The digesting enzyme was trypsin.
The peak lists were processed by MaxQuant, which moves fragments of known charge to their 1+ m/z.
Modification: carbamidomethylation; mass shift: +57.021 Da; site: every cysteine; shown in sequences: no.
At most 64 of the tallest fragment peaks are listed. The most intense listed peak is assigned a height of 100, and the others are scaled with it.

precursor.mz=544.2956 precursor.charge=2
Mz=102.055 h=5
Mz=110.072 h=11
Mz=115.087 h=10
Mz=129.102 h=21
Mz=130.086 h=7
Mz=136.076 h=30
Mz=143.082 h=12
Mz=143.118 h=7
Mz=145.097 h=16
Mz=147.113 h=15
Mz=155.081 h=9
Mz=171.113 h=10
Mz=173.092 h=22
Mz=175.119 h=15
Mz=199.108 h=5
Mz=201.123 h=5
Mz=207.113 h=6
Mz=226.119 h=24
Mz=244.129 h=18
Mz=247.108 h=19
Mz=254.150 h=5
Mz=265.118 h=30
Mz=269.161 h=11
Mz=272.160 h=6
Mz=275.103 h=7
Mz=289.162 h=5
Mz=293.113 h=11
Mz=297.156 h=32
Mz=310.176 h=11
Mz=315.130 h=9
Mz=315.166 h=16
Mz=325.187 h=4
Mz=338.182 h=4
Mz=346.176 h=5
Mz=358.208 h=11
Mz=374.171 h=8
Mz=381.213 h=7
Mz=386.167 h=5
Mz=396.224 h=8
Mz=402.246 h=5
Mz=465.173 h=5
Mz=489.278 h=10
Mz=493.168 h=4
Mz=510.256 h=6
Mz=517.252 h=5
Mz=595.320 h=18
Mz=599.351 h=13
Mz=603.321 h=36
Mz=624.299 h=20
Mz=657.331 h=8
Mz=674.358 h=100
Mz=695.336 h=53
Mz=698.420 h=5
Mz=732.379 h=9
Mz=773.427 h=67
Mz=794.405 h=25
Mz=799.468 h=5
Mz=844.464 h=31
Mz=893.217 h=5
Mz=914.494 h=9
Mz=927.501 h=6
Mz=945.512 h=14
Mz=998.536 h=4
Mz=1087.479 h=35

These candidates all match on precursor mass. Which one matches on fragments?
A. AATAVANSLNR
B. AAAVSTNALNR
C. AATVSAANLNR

A. Matched fragment ions of the b and y series: 12 for A, 5 for B and 7 for C.

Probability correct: 99%
Peak labels: y1 +R (175.12), y2 +N (289.16), y3 +L (402.25), y4 +S (489.28), y5 +N (603.32), y6 +A (674.36), y7 +V (773.43), y8 +A (844.46), y9 +T (945.51), b2 +AA (143.08), b3 +T (244.13), b4 +A (315.17), y6-NH3 (657.33), y9-H2O (927.50), y10-H2O (998.54), b3-H2O (226.12), b4-H2O (297.16), b5-H2O (396.22), a2 (115.09), int(AV-CO) (143.12), int(AT-CO) (145.10), int(AT-H2O) (155.08), int(AV) (171.11), int(AT) (173.09), int(SL) (201.12), int(TAV-H2O) (254.15), int(TAV) (272.16)